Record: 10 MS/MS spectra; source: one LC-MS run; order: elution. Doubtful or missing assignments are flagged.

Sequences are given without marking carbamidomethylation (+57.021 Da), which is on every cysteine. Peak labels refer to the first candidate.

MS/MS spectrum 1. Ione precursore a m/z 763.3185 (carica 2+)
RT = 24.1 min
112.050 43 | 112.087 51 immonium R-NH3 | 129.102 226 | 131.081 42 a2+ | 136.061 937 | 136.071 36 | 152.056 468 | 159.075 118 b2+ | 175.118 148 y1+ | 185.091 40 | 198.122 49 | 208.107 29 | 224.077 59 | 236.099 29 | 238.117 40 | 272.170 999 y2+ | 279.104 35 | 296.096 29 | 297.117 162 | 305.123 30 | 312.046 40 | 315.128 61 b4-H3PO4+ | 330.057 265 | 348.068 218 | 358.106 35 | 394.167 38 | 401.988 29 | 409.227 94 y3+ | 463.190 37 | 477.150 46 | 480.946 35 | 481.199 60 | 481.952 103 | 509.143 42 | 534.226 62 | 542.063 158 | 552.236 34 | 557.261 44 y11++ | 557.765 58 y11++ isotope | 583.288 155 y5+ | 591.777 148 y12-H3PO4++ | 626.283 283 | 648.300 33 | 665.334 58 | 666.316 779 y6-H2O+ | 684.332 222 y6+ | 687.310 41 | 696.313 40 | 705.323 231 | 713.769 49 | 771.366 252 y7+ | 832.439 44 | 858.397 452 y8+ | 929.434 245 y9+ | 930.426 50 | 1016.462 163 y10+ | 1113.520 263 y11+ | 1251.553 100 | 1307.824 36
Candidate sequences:
* ASSS(ph)PSASSTSSHPR (0.95)
Precursor error: +1.2 ppm | Neutral mass: 1524.622 Da | Order not shown by the fragments: A1-S2, S3-S4

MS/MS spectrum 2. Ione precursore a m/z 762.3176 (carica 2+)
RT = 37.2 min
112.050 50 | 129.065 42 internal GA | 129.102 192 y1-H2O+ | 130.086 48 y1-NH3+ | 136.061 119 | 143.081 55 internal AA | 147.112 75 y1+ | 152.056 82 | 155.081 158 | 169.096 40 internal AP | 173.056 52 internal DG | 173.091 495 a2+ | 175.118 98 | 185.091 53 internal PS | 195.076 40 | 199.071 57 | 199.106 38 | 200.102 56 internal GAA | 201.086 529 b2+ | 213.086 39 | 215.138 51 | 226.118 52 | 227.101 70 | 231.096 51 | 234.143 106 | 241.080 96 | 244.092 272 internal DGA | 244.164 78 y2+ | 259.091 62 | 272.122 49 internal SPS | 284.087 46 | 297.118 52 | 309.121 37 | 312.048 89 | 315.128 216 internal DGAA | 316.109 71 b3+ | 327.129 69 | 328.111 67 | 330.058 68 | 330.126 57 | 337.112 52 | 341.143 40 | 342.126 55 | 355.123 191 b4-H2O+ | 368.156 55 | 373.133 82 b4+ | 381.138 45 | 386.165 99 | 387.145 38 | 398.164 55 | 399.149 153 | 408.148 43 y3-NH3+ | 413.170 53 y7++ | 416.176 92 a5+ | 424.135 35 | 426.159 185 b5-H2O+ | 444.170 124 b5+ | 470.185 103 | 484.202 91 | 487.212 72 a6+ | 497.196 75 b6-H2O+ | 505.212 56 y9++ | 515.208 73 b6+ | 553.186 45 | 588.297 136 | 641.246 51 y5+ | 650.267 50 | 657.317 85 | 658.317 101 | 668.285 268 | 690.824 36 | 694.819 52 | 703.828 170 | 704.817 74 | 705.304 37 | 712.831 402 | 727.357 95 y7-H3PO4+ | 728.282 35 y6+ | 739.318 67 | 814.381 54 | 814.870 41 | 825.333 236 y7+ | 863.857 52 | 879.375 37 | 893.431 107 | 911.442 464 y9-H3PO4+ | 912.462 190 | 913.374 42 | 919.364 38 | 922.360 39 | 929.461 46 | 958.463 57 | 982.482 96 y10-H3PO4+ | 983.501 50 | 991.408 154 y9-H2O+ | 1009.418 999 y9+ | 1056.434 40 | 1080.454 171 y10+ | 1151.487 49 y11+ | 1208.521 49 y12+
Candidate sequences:
* AEDGAAPSPSSET(ph)PK (0.70)
* AEDGAAPSPSS(ph)ETPK (0.25)
Same sequence; the site is what is uncertain.
Neutral mass: 1522.621 Da

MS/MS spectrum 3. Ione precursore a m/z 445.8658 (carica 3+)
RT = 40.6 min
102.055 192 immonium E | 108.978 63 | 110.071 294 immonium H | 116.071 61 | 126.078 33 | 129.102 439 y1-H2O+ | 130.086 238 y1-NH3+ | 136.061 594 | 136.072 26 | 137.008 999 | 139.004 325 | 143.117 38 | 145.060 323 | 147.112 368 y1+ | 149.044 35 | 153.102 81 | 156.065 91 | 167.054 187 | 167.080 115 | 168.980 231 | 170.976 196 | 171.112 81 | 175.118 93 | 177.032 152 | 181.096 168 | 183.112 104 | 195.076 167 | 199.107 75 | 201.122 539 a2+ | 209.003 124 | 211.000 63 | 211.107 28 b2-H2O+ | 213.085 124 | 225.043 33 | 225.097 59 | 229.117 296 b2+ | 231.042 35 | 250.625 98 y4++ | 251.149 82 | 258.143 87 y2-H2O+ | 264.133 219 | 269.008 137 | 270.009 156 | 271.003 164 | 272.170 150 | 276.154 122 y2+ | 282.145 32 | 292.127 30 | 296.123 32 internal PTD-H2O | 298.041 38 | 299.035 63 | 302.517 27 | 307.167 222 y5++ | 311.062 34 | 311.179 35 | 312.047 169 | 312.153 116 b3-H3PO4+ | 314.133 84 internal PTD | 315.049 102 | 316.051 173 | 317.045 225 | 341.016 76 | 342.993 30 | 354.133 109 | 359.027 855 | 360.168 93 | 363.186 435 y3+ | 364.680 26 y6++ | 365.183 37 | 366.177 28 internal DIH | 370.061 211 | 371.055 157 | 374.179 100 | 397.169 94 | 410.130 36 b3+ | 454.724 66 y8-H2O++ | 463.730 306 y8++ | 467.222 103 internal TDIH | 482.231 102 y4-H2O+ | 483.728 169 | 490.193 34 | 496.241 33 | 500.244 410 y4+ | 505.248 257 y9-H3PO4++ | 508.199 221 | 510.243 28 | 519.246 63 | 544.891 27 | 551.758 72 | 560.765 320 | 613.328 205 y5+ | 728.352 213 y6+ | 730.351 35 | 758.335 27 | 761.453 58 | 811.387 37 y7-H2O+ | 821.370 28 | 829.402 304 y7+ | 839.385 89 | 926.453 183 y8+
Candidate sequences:
* VET(ph)PTDIHSEK (0.99)
Precursor error: +0.0 ppm | Neutral mass: 1334.576 Da | Order not shown by the fragments: V1-E2

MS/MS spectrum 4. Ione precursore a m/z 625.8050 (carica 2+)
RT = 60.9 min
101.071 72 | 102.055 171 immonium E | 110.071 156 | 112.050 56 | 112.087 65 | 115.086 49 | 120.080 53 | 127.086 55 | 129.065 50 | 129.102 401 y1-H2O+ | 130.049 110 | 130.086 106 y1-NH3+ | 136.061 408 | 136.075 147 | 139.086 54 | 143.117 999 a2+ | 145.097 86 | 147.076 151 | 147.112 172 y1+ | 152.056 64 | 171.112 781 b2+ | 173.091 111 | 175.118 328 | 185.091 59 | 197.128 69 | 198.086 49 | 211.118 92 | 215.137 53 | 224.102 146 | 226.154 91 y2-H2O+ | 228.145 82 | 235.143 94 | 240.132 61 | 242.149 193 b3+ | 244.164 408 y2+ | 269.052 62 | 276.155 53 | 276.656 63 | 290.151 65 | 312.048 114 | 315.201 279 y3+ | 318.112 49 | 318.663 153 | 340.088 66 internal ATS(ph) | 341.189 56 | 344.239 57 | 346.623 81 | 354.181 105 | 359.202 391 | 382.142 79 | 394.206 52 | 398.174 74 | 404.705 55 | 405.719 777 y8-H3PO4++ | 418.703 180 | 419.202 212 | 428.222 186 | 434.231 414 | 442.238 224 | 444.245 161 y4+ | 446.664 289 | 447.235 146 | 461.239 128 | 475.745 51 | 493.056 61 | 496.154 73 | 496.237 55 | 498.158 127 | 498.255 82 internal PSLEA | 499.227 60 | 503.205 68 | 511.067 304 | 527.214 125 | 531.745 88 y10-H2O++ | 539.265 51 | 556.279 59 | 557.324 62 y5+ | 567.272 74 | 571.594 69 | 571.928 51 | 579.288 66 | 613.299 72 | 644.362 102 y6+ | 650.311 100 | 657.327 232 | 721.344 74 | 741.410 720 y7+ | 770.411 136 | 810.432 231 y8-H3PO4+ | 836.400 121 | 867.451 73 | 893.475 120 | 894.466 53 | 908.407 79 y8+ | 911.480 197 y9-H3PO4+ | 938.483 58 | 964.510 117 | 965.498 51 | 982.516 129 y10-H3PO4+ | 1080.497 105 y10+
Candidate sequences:
* AVATS(ph)PSLEAPK (0.99)
Precursor error: -0.1 ppm | Neutral mass: 1249.595 Da | Order not shown by the fragments: A1-V2

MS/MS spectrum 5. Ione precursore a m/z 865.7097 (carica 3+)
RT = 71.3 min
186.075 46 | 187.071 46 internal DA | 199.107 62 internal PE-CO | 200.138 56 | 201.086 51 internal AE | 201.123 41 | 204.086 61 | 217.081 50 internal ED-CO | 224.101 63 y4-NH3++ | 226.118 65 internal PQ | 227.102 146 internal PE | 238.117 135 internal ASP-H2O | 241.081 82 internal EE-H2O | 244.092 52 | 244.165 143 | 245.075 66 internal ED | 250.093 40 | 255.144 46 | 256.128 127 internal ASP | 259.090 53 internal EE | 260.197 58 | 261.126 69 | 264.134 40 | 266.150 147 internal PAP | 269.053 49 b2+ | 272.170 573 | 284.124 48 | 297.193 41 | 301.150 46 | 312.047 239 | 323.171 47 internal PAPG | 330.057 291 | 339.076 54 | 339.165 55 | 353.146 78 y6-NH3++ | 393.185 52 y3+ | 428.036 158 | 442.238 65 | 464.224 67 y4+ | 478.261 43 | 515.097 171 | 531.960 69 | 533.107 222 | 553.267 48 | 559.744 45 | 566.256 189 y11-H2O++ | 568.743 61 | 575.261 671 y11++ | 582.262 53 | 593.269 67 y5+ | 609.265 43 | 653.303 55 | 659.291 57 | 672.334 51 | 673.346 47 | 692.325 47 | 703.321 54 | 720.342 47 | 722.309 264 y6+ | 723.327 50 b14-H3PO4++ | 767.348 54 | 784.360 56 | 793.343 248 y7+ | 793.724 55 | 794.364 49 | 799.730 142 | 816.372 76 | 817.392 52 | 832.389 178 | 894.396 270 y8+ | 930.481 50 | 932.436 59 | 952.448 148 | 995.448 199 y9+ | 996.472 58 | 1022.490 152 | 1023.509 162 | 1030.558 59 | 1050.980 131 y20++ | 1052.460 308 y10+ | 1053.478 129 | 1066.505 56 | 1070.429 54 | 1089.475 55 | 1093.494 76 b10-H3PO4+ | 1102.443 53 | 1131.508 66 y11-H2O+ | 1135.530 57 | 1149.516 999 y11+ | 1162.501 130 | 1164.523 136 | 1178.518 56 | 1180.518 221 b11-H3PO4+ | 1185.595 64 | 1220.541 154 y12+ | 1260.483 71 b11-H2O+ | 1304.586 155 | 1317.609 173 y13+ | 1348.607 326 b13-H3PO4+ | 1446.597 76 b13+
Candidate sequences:
* TS(ph)PEPQREDASPAPGTTAEEAMSR (0.80)
* T(ph)SPEPQREDASPAPGTTAEEAMSR (0.15)
Same sequence; the site is what is uncertain.
Neutral mass: 2594.107 Da

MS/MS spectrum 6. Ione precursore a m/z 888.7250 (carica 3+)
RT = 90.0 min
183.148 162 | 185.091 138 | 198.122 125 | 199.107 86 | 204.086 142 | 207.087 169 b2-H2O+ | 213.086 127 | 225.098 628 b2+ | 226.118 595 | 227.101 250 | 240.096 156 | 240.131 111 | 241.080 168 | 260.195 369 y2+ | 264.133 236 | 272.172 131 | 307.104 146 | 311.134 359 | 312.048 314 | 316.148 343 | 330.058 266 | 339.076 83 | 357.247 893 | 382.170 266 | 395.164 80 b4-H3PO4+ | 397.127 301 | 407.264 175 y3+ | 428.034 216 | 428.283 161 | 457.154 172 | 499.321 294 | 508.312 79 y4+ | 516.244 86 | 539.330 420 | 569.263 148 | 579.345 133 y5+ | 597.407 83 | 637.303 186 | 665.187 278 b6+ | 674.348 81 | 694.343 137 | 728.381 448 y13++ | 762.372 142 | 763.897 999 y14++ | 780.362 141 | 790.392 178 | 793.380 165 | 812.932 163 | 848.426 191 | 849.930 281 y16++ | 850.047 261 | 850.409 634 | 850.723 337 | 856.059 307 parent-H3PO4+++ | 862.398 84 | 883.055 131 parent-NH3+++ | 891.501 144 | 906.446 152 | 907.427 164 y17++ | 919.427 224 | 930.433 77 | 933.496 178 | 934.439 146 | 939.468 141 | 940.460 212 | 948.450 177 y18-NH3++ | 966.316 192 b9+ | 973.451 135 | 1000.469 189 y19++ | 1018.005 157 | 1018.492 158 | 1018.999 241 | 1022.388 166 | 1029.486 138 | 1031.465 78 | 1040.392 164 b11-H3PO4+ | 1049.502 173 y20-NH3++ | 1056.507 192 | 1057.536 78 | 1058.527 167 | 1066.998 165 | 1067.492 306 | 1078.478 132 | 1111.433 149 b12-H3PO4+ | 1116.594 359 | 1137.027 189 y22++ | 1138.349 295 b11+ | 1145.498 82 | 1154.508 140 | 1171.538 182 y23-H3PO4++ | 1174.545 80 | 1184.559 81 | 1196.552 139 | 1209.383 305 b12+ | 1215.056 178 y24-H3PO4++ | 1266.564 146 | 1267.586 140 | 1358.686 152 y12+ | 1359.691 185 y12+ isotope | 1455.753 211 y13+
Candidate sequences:
* HSS(ph)TGDSVDGDAPPGERNPEATFLK (0.80)
* HSST(ph)GDSVDGDAPPGERNPEATFLK (0.20)
Same sequence; the site is what is uncertain.
Neutral mass: 2663.153 Da

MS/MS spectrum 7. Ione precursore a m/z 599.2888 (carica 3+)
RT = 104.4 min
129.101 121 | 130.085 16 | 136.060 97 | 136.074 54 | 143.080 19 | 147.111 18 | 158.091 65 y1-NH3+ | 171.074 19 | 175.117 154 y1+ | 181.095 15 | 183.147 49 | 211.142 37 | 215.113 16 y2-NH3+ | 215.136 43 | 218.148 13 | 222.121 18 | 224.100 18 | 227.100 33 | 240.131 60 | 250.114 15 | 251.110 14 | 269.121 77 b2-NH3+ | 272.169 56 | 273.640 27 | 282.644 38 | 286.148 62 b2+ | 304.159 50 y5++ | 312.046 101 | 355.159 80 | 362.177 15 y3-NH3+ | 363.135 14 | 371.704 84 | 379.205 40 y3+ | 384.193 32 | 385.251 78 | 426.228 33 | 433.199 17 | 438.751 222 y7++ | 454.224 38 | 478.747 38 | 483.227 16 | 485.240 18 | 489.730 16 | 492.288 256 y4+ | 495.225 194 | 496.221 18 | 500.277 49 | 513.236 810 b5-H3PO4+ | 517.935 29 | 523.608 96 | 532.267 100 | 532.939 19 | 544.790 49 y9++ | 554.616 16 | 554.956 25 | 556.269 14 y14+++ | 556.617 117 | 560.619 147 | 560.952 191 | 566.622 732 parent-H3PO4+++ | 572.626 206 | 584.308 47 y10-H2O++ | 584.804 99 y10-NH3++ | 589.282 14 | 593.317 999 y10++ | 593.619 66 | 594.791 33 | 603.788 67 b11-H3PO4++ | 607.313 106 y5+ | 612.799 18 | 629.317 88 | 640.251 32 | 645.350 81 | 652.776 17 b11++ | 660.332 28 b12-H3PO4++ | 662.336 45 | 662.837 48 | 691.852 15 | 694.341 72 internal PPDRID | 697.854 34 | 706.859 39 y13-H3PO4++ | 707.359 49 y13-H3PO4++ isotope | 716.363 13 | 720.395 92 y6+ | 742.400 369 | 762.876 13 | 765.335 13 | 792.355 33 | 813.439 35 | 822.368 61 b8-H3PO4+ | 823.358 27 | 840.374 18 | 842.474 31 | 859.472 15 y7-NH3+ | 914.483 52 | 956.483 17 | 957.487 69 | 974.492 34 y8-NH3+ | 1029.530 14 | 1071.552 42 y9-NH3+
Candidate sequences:
* ERASS(ph)PPDRIDIFGR (0.90)
* ERAS(ph)SPPDRIDIFGR (0.10)
Same sequence; the site is what is uncertain.
Precursor error: +1.8 ppm | Neutral mass: 1794.845 Da | Order not shown by the fragments: A3-S5, P7-D8, F13-G14

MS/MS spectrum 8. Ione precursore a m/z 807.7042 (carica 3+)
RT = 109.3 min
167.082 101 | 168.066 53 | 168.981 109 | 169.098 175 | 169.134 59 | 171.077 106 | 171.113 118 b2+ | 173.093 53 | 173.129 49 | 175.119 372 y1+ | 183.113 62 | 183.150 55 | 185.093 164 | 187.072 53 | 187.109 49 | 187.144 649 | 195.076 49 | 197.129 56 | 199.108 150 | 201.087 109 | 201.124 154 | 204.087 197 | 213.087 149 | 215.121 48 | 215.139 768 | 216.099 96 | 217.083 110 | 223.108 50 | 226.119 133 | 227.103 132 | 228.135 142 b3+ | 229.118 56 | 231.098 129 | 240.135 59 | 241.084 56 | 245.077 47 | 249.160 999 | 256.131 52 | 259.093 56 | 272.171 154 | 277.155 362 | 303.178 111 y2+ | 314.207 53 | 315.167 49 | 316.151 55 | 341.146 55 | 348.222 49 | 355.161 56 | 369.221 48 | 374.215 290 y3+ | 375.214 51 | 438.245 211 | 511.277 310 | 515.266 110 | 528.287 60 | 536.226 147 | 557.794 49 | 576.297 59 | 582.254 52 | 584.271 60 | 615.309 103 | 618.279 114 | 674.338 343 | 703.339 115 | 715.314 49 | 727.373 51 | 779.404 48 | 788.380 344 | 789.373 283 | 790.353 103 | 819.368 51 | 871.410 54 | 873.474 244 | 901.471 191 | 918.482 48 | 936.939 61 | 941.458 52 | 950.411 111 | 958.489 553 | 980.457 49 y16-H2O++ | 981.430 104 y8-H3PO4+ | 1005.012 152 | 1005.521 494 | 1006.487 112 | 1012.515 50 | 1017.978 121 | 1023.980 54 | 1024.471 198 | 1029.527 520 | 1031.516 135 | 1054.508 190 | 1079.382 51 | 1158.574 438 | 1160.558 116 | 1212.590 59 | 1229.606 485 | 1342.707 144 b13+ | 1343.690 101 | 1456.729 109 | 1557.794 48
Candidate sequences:
* GLGTDEESILTLLTS(ph)RS(ph)NAQR (0.20)
* GLGTDEES(ph)ILTLLTSRS(ph)NAQR (0.10)
* GLGTDEES(ph)ILTLLTS(ph)RSNAQR (0.10)
* GLGTDEESILTLLT(ph)S(ph)RSNAQR (0.05)
* something unlisted (0.55)
Same sequence; the site is what is uncertain.
Neutral mass: 2420.091 Da

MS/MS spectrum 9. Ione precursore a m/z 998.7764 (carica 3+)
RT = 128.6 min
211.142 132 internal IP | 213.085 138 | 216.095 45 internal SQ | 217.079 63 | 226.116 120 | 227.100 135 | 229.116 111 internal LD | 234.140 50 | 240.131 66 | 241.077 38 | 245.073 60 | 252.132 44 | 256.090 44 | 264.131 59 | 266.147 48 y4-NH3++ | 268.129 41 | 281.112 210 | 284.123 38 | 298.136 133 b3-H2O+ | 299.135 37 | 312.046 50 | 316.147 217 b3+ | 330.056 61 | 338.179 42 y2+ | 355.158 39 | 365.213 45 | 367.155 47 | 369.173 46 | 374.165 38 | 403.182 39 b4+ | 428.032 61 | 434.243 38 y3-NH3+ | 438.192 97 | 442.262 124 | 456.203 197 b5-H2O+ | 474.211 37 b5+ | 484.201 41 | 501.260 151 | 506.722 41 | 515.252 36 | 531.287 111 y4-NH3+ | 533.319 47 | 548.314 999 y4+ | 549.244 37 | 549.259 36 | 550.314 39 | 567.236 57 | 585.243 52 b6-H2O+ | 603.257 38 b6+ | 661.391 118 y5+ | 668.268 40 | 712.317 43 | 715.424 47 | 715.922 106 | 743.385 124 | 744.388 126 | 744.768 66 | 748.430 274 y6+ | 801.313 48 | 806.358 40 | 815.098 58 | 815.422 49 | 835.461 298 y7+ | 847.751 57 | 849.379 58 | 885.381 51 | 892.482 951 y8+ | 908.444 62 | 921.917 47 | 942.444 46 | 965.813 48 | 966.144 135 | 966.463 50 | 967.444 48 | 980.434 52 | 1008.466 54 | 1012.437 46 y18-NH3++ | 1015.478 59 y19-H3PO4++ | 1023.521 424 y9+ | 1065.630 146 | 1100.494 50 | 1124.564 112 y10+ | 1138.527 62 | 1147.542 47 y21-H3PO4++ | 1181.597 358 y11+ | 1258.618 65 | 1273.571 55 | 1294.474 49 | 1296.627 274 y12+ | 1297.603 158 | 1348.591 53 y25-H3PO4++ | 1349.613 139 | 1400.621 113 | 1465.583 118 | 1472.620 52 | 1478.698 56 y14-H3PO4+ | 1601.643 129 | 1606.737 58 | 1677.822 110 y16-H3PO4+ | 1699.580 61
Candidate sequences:
* SLDSAETYSQHAQS(ph)LDGTMGSSIPLYR (0.90)
* SLDSAETYS(ph)QHAQSLDGTMGSSIPLYR (0.05)
Same sequence; the site is what is uncertain.
Precursor error: -1.3 ppm | Neutral mass: 2993.307 Da | Order not shown by the fragments: S1-D3, T7-L15, P24-L25, Y26-R27

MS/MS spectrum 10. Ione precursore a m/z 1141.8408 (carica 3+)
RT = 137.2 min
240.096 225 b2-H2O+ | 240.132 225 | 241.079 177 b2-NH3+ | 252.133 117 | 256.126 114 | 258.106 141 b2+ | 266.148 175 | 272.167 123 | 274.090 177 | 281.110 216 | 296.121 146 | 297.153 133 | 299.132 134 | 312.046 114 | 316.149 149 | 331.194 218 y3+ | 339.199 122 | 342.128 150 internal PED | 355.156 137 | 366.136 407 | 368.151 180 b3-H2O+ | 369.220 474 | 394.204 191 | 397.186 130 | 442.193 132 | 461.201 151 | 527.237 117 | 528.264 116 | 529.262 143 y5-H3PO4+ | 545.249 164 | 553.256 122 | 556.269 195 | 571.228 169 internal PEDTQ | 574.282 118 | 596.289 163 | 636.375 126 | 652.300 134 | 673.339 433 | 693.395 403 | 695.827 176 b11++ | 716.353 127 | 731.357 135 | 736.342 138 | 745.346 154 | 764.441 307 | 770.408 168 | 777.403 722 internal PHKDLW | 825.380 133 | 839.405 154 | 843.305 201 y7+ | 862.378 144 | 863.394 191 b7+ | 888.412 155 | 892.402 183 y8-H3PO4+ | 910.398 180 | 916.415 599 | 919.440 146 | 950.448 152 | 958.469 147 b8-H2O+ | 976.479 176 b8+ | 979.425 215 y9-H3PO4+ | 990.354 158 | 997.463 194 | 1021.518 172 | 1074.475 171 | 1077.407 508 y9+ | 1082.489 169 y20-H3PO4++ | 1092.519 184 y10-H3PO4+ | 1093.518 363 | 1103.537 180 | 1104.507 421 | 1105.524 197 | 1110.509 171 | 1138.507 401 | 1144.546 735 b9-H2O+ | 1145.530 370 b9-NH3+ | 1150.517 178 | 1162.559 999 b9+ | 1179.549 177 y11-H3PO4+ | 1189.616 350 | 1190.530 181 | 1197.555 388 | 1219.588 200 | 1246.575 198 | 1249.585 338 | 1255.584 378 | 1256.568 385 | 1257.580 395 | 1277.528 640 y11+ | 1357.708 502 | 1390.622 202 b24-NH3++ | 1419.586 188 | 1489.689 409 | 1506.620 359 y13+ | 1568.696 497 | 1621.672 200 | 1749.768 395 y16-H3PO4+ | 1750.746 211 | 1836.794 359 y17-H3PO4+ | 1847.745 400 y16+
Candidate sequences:
* EQQPHKDLWPMVSPEDTQSLSFSEES(ph)PSK (0.90)
Precursor error: -0.2 ppm | Neutral mass: 3422.501 Da | Order not shown by the fragments: E1-Q2, Q3-D7, P10-M11, V12-S13, P14-D16, T17-Q18, S19-L20, S21-F22, S23-S26, P27-K29

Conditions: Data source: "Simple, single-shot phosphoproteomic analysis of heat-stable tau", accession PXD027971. The study covers Macaca mulatta and Rattus norvegicus. The study develops an antibody-free, single-shot LC-MS/MS method to profile phosphorylation across the whole heat-stable tau protein, first in young versus aged rat frontal cortex and then in rhesus macaque prefrontal cortex. Macaques of different ages, young (<18 years) and aged (>18 years), including an aged animal with known low tau phosphorylation, were analysed. Each sample was run as total lysate and after TiO2 phosphopeptide enrichment, using either DTT or TCEP reduction. Proteolysis was carried out with trypsin. Analysis was carried out on Q Exactive.